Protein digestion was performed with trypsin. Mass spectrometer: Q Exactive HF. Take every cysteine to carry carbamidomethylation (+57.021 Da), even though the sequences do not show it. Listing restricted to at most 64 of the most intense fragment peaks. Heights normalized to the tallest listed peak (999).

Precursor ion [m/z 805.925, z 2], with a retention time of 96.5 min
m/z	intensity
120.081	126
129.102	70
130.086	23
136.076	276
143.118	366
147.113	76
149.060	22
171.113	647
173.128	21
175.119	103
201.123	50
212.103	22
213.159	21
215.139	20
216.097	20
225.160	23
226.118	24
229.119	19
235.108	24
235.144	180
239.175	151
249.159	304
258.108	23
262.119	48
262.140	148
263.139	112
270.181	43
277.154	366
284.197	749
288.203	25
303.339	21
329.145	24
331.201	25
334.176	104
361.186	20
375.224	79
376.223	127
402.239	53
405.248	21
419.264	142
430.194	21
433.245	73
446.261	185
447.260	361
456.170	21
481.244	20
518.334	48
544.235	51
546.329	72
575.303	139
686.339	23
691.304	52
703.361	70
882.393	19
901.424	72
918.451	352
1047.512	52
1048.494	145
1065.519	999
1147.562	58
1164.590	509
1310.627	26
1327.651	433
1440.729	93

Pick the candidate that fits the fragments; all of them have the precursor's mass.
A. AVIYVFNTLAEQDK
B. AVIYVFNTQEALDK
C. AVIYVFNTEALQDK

Answer: B, AVIYVFNTQEALDK. Per candidate, the matched b and y ions number 12 for A, 15 for B and 12 for C.

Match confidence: 99%
Fragment annotation:
120.081  imm. F
129.102  y1-H2O
130.086  y1-NH3
136.076  imm. Y
143.118  a2
147.113  y1
171.113  b2
201.123  LD-CO internal
213.159  VI internal
216.097  NT internal
229.119  LD internal
235.144  YV-CO internal
249.159  IY-CO internal
258.108  QE internal
262.119  FN internal
262.140  y2
263.139  YV internal
277.154  IY internal
284.197  b3
329.145  QEA internal
361.186  VFN internal
375.224  y3
376.223  VIY internal
419.264  a4
430.194  TQEA internal
446.261  y4
447.260  b4
518.334  a5
546.329  b5
575.303  y5
686.339  y6-NH3
703.361  y6
901.424  y8-NH3
918.451  y8
1047.512  y9-H2O
1048.494  y9-NH3
1065.519  y9
1164.590  y10
1310.627  y11-NH3
1327.651  y11
1440.729  y12